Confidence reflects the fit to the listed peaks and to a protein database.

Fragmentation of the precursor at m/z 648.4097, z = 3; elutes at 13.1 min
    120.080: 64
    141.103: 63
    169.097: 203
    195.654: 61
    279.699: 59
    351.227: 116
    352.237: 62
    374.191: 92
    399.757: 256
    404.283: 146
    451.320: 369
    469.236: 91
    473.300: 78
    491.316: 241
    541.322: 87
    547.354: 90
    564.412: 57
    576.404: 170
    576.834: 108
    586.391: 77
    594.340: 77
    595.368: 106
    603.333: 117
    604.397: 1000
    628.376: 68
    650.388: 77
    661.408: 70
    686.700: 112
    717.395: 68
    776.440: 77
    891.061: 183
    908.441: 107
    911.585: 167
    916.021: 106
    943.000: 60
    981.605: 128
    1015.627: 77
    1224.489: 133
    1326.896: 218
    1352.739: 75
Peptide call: [+304.2071]-VSLPPIPAVSNIK[+304.2071] - 99%
Molecular formula: C78[13C]14H157N17[15N]4O23
Calculated monoisotopic mass: 1942.2112 Da
Bonds covered: 6 of 12
Protein: Ubiquitin-associated protein 1 (UBAP1, Q9NZ09)
Measured neutral mass: 1942.207 Da
Assigned peaks: [(604.40, "b3"), (451.32, "y1"), (491.32, "b2"), (169.10, "PA internal"), (576.40, "a3"), (911.59, "b6"), (404.28, "b1"), (473.30, "b2-H2O"), (586.39, "b3-H2O"), (141.10, "PA-CO internal"), (564.41, "y2")]

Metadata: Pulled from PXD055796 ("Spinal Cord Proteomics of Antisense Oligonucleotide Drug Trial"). The material is from Homo sapiens. The sample: run type: fraction series; material: spinal cord tissue; extract: high-pH reversed-phase peptide fraction; fraction: 43. The enzyme used for digestion was trypsin. The instrument was Orbitrap Astral, and the fragmentation method was HCD.